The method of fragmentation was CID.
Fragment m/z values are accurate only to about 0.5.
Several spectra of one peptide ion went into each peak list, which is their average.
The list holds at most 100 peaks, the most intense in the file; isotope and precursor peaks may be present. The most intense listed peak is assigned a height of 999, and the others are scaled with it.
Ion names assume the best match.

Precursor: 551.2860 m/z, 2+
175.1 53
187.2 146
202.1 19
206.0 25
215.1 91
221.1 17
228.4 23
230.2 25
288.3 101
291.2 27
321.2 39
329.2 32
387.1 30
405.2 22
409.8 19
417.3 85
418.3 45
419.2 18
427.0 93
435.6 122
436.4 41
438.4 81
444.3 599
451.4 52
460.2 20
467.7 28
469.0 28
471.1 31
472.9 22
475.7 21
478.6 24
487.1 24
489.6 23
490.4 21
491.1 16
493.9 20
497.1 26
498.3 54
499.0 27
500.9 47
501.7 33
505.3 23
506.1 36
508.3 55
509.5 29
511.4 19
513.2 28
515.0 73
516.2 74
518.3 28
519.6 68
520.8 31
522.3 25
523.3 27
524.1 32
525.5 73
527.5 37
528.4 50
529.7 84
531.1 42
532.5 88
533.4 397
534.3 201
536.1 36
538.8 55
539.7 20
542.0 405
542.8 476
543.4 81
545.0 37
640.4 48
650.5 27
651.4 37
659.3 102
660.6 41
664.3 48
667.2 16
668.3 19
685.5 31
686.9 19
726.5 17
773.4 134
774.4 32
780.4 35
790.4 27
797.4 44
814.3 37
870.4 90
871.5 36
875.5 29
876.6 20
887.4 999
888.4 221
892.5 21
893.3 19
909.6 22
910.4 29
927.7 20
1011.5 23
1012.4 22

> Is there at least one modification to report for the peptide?
No, nothing to report.

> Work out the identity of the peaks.
- 175.1: y1
- 187.2: a2
- 215.1: b2
- 288.3: y2
- 329.2: b3
- 417.3: y3
- 444.3: y7++
- 542.0: prec-H2O++
- 659.3: y5
- 668.3: b6-NH3
- 773.4: y6
- 774.4: y6 13C
- 797.4: b7-NH3
- 814.3: b7
- 870.4: y7-NH3
- 871.5: y7-NH3 13C
- 887.4: y7
- 888.4: y7 13C
- 910.4: b8-NH3

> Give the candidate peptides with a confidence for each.
TINNNQELR, 99%

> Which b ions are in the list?
b2, b3 and b7.

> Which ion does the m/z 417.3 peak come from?
m/z 417.3, ion y3, the last 3 residues (ELR), charge 1+.

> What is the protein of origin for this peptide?
Beta-catenin-like protein 1 homolog (ctnnbl1, Q9UUK1), residues 96 to 104.

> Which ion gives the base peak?
The signal at m/z 887.4 is annotated y7: the last 7 residues (NNNQELR), charge 1+.